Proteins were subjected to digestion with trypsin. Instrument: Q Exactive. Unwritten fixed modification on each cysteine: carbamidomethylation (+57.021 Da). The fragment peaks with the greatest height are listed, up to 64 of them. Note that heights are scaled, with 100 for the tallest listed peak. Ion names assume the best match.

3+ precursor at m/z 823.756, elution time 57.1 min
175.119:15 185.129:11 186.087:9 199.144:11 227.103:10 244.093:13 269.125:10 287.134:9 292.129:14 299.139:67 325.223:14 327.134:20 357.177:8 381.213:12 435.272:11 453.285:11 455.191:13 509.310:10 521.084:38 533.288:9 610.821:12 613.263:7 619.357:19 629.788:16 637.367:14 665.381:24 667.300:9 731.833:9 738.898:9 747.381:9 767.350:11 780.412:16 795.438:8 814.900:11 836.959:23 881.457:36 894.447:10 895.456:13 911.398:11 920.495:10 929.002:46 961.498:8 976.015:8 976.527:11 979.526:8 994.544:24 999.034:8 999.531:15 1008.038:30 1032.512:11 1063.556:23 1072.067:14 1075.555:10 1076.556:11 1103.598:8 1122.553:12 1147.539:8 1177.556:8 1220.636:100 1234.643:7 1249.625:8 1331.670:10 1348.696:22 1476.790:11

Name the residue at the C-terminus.
Arginine, R.

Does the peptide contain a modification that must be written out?
None to report.

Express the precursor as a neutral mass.
In daltons, 2468.246, from (m/z − 1.00728) × 3.

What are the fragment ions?
175.119 y1+ +R, 435.272 y3+ +IF, 665.381 y5+ +MV, 780.412 y6+ +D, 881.457 y7+ +T, 994.544 y8+ +L, 1220.636 y10+ +PE, 610.821 y10++, 1348.696 y11+ +Q, 1476.790 y12+ +K, 738.898 y12++, 836.959 y14++ +PV, 929.002 y16++ +PS, 979.526 y17++ +T, 1008.038 y18++ +G, 1072.067 y19++ +Q, 327.134 b2+ +YY, 455.191 b3+ +Q, 613.263 b5+ +GT, 1249.625 b11+, 976.527 y8-H2O+, 1331.670 y11-NH3+, 920.495 y16-NH3++, 999.034 y18-H2O++, 999.531 y18-NH3++, 1063.556 y19-NH3++, 299.139 a2+, 186.087 QG internal, 227.103 PE internal, 269.125 QGT-H2O internal, 287.134 QGT internal, 292.129 YQ internal, 325.223 PVK internal, 381.213 PSPV internal, 453.285 PVKQ internal, 509.310 PSPVK internal, 637.367 PSPVKQ internal

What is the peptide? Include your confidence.
YYQGTPSPVKQPELTDMVIFR
Confidence: 99%

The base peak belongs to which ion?
What appears at m/z 1220.636 is y10+, namely the last 10 residues (PELTDMVIFR), charge 1+.